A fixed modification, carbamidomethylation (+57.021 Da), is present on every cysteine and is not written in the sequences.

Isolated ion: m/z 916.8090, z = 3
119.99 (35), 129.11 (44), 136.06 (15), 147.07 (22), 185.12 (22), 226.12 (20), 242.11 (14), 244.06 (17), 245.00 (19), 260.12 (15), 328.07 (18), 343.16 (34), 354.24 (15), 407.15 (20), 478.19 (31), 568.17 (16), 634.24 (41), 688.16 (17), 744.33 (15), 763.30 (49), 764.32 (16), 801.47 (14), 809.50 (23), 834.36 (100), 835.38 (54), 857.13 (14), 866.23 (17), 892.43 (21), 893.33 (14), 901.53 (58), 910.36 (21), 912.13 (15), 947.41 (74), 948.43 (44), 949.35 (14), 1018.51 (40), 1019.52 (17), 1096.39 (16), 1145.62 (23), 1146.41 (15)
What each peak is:
  147.07 y1 +K
  260.12 y2 +I
  407.15 y3 +F
  478.19 y4 +A
  634.24 y6 +GV
  763.30 y7 +E
  834.36 y8 +A
  947.41 y9 +I
  1018.51 y10 +A
  242.11 b2 +KL
  343.16 b3 +T
  568.17 b5 +PQ
  809.50 b7 +QL
  910.36 b8 +T
  1096.39 b10 +GE
  744.33 b13++ +DEF
  866.23 b15++ +DQ
  901.53 b16++ +A
  892.43 b8-H2O or b16-H2O++
  119.99 F immonium
  764.32 y7 13C
  835.38 y8 13C
  948.43 y9 13C
  1019.52 y10 13C
Candidate peptides: {"KLTPQQLTGEDEFDQAIAEGVAFIK": "99%"}
Mods: none
Calculated mass: 2747.4018 Da
Matched intensity: 73%
Source protein: Thioredoxin domain-containing protein 5 homolog (prtp, Q9VYV3)
Residues whose order the peaks leave open: K1-L2, P4-Q5, Q6-L7, G9-E10, D11-F13, D14-Q15, G20-V21

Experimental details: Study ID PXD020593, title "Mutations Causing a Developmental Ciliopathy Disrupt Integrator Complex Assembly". The study covers Drosophila melanogaster and Homo sapiens. The study identifies INTS13 germline variants in families with an oral-facial-digital ciliopathy and tests how they affect Integrator complex assembly. These runs are affinity pull-downs from nuclear extracts of S2 cells expressing tagged wild-type INTS13, the two patient-derived INTS13 variants, or INTS15, compared with control pull-downs, to identify co-purifying Integrator subunits. Proteolysis was carried out with trypsin. MS used: Orbitrap Fusion. Low-resolution MS/MS; allow 0.5 m/z on fragment masses.